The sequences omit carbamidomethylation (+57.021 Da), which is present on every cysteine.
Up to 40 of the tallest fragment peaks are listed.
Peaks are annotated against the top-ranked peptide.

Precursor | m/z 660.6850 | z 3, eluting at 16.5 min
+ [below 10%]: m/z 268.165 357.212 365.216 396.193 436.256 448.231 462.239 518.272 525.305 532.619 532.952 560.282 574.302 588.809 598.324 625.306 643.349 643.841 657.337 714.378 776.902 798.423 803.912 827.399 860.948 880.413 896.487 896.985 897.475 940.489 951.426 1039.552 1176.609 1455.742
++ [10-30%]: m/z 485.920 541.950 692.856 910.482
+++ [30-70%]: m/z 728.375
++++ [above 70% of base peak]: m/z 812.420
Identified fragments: internal APV at 268.17 | y4 at 357.21 | internal PAPV at 365.22 | internal PAPVA at 436.26 | y6 at 525.31 | b11^2+ at 588.81 | b6 at 625.31 | b12^2+ at 657.34 | b13^2+ at 692.86 | b14^2+ at 728.38 | b15^2+ at 776.90 | b16-NH3^2+ at 803.91 | b16^2+ at 812.42 | b8 at 827.40 | b17^2+ at 860.95 | b18^2+ at 910.48 | b9 at 940.49 | b10 at 1039.55 | b11 at 1176.61 | b14 at 1455.74
Top candidate: RGQGPETTIVHHAAPAPVAA
Confidence: 99%
Chemical formula: C86H138N28O26; Precursor error: -0.3 ppm; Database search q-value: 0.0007; Specificity: one end was not made by the enzyme; Order taken from the database: R1-E6

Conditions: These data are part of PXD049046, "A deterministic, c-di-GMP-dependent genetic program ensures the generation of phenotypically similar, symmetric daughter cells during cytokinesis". Sample organism: Myxococcus xanthus. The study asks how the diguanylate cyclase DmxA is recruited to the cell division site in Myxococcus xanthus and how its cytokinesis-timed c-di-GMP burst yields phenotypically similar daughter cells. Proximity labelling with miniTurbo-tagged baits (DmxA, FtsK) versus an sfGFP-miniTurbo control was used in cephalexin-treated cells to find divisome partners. The enzyme used for digestion was trypsin. MS instrument: Orbitrap Exploris 480 | fragmentation: HCD.